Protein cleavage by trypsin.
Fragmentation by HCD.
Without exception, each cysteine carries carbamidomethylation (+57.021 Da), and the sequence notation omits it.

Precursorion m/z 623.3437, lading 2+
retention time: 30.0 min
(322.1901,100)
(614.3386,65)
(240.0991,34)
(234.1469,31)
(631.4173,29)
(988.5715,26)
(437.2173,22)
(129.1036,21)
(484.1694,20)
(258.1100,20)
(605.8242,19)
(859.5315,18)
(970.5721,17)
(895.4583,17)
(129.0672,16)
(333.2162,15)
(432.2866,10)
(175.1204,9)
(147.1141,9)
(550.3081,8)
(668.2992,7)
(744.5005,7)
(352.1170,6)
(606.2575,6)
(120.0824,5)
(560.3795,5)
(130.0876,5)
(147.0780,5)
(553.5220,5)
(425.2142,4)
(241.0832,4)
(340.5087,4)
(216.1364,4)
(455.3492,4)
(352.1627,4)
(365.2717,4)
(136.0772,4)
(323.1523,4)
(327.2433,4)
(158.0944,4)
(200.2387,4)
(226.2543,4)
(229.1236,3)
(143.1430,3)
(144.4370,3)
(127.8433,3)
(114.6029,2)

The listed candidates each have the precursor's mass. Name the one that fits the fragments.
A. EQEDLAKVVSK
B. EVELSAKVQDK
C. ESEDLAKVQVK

Selected: A, EQEDLAKVVSK. In terms of matched b and y ions, the counts are 10 for A, 1 for B and 1 for C.

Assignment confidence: secure
Fragment matches: y1-H2O at 129.10, y1-NH3 at 130.09, y1 at 147.11, y2-H2O at 216.14, y2 at 234.15, b2-H2O at 240.10, b2-NH3 at 241.08, b2 at 258.11, int(KVV) at 327.24, y3 at 333.22, y4 at 432.29, b4-H2O at 484.17, y10-NH3++ at 550.31, y5 at 560.38, p-H2O++ at 614.34, y6 at 631.42, b6-H2O at 668.30, y7 at 744.50, y8 at 859.53, b8-H2O at 895.46, y9-H2O at 970.57, y9 at 988.57